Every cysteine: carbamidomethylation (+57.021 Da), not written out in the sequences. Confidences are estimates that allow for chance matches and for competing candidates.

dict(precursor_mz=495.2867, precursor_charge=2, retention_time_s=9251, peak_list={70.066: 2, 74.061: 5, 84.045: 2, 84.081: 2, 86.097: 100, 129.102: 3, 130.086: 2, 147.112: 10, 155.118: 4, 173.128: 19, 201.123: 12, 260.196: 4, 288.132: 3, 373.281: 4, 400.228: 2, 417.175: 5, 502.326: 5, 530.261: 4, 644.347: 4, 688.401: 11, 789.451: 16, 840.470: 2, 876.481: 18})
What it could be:
1) LSTWELIK, 0.70
2) LSTWELLK, 0.30
The I/L forms fit the peaks equally well.
Measured neutral mass: 988.559 Da
Assignments (top candidate): 86.10 imm(L/I); 173.13 a2+; 876.48 y7+; 789.45 y6+; 201.12 b2+; 688.40 y5+; 147.11 y1+; 502.33 y4+; 74.06 imm(T); 417.18 int(TWE); 373.28 y3+; 530.26 int(TWEL); 260.20 y2+; 288.13 int(TW); 129.10 y1-H2O+; 84.05 imm(E-H2O); 84.08 imm(K-NH3); 130.09 y1-NH3+

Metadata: The sample material stems from Pseudomonas putida KT2440. Sample details: strain: PaW85 (KT2440 isogenic); material: whole cells; genotype: rluA deletion; medium: M9 glucose + casamino acids; time: mid-log phase. Protease: trypsin. Source instrument: LTQ Orbitrap XL.